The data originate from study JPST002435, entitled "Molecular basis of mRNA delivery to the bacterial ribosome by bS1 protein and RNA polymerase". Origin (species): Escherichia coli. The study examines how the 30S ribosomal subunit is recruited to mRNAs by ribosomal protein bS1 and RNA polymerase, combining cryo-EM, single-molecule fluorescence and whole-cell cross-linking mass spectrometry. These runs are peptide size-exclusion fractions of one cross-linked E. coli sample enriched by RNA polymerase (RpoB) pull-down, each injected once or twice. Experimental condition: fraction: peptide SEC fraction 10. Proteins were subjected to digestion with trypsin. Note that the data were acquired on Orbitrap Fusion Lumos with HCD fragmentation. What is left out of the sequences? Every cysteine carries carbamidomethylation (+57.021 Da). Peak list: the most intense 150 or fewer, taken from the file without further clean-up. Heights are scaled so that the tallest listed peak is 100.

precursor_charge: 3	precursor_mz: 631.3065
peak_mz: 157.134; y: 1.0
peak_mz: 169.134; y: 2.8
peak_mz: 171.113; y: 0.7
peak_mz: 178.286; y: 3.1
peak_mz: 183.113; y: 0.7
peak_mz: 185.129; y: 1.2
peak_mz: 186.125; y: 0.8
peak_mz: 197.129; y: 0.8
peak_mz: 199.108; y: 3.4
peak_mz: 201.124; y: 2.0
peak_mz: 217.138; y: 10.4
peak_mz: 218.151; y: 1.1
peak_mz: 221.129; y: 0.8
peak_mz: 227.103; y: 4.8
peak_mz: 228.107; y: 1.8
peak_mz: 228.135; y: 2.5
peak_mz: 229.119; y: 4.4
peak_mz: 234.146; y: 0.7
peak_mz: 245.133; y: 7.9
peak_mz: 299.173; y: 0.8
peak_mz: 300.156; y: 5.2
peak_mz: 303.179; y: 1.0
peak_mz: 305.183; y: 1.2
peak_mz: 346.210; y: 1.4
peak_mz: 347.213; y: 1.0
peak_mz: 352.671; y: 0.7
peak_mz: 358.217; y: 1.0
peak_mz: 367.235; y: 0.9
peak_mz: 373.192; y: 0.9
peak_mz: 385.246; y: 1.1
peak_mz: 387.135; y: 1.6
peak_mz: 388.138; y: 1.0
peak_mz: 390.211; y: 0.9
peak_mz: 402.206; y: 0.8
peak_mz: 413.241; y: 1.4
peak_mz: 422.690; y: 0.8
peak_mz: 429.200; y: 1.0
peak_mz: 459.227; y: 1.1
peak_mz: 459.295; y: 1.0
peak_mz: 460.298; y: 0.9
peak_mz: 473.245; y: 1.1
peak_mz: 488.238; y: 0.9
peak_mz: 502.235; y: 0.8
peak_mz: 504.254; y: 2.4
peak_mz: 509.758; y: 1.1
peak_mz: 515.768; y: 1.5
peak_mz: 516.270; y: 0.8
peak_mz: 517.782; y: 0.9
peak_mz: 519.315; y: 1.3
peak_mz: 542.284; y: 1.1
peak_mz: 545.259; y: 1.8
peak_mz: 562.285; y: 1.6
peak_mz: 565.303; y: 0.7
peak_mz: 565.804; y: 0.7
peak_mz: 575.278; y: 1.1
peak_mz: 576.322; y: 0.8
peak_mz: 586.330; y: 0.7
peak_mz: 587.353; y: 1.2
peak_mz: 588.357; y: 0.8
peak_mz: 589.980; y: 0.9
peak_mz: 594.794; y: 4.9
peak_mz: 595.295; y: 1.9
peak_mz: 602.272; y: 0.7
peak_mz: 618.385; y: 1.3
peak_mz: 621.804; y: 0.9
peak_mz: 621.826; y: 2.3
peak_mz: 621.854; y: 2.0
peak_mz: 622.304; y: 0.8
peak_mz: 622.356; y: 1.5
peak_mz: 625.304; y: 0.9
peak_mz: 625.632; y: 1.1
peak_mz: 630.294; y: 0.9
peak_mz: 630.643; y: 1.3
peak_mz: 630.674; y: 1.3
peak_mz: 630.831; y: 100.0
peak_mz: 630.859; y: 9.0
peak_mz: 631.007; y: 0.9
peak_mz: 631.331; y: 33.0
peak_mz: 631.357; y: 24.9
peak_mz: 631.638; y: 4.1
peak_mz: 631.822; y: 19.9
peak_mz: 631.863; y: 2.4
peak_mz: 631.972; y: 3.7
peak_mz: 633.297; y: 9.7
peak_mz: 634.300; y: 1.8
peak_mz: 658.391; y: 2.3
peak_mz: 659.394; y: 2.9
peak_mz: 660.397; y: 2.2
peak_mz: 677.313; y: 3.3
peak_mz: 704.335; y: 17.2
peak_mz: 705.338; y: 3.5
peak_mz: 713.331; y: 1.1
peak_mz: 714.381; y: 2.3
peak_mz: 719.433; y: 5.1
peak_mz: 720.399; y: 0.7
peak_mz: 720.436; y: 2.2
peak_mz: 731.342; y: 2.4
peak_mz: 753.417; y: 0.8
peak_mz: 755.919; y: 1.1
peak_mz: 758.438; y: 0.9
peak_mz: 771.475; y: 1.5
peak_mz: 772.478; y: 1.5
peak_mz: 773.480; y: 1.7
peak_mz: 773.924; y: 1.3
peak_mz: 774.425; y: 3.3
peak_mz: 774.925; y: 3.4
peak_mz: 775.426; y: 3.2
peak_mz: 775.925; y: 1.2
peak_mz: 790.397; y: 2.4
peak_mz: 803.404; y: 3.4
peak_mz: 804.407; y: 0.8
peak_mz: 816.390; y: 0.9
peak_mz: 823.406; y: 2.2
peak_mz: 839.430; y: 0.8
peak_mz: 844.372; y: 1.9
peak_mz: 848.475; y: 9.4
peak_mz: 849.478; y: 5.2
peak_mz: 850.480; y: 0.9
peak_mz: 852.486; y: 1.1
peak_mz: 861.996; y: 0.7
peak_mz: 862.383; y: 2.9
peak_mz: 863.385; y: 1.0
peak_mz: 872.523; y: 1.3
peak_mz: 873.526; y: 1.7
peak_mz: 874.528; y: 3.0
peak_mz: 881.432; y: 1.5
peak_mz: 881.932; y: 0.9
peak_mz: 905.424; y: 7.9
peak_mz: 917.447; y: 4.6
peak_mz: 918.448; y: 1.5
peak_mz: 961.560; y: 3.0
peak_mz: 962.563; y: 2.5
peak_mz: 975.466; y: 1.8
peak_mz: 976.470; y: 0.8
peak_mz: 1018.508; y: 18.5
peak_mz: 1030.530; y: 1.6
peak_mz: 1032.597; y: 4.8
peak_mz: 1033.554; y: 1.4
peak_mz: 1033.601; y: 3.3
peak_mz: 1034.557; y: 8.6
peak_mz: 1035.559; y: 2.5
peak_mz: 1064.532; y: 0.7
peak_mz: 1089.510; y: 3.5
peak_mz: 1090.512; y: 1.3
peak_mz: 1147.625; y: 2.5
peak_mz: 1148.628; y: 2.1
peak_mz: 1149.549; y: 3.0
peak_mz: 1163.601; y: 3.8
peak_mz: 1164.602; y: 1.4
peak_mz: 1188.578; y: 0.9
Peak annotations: no assignments
Top candidate: none found